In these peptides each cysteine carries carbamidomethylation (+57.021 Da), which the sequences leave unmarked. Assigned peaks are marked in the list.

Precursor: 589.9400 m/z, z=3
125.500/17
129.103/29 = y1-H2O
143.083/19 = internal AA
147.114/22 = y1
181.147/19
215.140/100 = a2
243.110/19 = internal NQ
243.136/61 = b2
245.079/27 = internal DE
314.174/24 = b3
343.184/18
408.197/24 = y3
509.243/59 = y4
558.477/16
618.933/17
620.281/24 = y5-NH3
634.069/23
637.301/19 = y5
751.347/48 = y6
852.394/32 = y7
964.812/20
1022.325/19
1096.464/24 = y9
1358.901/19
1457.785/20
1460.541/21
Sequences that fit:
1. LEAASSLDETNQTM[Oxidation]NK (confidence 0.99)
Chemical formula: C70H118N20O31S; Monoisotopic mass: 1766.7993 Da; Mass error: -0.6 ppm; Intensity explained: 72%; From protein: Kinesin-like protein KIF20B isoform X1 (LOC113499871, A0A7E5W7P1); Protein positions: 1242-1257

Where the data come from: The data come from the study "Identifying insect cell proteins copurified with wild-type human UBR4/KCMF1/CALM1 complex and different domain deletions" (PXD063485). In terms of species, the sample is from Trichoplusia ni. Recorded for this sample: strain: High Five cells; material: purified recombinant human UBR4/KCMF1/CALM1 complex with copurified insect proteins; extract: HisTrap affinity and size-exclusion purification. Cleavage enzyme: trypsin. Precursors were fragmented using HCD; instrument: Orbitrap Exploris 480.